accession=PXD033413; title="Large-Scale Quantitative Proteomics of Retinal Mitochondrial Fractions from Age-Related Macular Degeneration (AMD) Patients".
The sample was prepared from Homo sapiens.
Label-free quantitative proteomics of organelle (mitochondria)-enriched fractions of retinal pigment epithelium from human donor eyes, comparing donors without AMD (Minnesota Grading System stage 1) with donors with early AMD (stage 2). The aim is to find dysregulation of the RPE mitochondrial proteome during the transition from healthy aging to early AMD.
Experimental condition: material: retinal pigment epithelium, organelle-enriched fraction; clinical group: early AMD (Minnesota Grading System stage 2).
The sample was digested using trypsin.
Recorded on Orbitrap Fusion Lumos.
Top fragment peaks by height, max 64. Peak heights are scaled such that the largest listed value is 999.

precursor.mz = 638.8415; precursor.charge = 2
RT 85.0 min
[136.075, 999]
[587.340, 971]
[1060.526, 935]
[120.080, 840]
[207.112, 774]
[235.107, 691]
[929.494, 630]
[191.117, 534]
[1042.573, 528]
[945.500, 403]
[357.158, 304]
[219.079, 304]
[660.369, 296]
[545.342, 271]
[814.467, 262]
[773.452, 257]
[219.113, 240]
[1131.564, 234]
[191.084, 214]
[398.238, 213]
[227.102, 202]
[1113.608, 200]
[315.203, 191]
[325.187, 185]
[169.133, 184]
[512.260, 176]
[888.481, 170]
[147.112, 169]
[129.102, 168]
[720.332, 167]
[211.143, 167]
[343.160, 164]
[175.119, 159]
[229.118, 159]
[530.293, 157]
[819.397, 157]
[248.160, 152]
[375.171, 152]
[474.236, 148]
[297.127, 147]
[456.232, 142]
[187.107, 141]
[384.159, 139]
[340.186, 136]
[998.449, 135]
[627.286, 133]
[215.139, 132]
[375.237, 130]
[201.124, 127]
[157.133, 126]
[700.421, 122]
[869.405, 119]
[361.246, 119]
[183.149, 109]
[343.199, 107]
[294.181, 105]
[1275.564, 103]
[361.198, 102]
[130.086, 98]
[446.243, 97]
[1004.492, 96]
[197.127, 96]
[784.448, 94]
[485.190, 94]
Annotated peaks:
  147.112 y1 +K
  248.160 y2 +T
  361.246 y3 +L
  587.340 y5 +PE
  700.421 y6 +L
  814.467 y7 +N
  929.494 y8 +D
  1042.573 y9 +L
  1113.608 y10 +A
  235.107 b2 +YA
  129.102 y1-H2O
  130.086 y1-NH3
  207.112 a2
  325.187 internal-NLP
  340.186 internal-LPE
  343.160 internal-LDN
  136.075 imm(Y)
Putative peptide: YALDNLPELTK - almost certain, 99%
Matched intensity: 40%
Bond coverage: 9 of 10
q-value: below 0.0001
Residues whose order the peaks leave open: P7-E8
Likely interfering peptide: FADGDLDAVLSR/2 at m/z 639.82, with y1 175.119, b2 219.113, y3 375.237, y5 545.342, y6 660.369, y7 773.452, y8 888.481, y9 945.500, y10 1060.526, y11 1131.564